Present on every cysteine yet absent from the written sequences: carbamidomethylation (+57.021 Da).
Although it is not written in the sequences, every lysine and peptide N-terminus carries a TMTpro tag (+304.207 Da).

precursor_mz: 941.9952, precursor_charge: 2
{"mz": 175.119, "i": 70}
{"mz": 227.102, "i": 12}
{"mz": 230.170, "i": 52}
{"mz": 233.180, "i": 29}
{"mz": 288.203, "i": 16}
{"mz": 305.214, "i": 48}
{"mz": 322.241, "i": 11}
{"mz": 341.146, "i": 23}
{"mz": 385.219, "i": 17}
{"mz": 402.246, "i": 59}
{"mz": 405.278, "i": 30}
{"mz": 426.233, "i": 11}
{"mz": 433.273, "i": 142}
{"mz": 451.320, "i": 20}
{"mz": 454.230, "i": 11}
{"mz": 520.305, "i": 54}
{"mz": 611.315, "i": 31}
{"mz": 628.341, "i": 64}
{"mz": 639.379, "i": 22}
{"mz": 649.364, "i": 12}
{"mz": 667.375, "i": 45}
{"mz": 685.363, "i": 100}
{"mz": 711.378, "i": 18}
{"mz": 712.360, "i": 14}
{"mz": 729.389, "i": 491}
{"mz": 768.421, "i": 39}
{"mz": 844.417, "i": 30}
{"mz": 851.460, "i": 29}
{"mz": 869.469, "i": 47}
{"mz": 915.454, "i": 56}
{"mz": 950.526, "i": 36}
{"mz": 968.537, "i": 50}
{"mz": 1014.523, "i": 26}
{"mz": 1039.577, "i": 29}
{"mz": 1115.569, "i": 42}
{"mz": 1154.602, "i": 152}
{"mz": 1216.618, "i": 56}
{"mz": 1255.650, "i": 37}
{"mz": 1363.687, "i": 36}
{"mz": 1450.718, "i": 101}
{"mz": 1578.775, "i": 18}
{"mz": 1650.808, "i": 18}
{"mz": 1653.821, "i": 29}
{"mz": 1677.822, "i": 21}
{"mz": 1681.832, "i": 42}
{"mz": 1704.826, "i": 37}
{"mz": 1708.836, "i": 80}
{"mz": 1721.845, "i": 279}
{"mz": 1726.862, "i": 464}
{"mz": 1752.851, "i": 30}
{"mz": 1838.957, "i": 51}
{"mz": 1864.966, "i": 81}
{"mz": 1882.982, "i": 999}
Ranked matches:
* QSFTTVADTPENIR (prob. 99%)
PTMs: only the fixed ones; Elemental formula: C75[13C]7H132N20[15N]2O28; Explained intensity: 69%; Cleavages seen: 12 of 13; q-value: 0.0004; Protein's organism: Python bivittatus; Measured neutral mass: 1881.976 Da
Peak identities: 1882.982 is p; 729.389 is y6; 1154.602 is b8; 433.273 is b1; 1450.718 is y13; 175.119 is y1; 628.341 is y5; 402.246 is y3; 915.454 is y8; 1216.618 is y11; 520.305 is b2; 968.537 is b6; 305.214 is intact tag; 869.469 is b5; 667.375 is b3; 1115.569 is y10; 768.421 is b4; 1255.650 is b9; 950.526 is b6-H2O; 1363.687 is y12; 611.315 is y5-NH3; 405.278 is a1; 844.417 is y7; 851.460 is b5-H2O; 1039.577 is b7; 1014.523 is y9; 341.146 is internal PEN; 639.379 is a3; 711.378 is y6-H2O; 1578.775 is b12-NH3; 385.219 is y3-NH3; 288.203 is y2; 712.360 is y6-NH3; 649.364 is b3-H2O; 227.102 is internal PE; 454.230 is internal PENI

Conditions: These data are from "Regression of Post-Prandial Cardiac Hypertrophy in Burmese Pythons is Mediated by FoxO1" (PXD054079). Sample origin: Python bivittatus. Recorded for this sample: material: heart ventricle tissue; mixed: pooled feeding timepoints (TMT multiplex). Cleavage enzyme: trypsin. Run on Q Exactive HF-X. Multiply charged fragments may be listed at their singly charged m/z, since the data were charge-deconvoluted.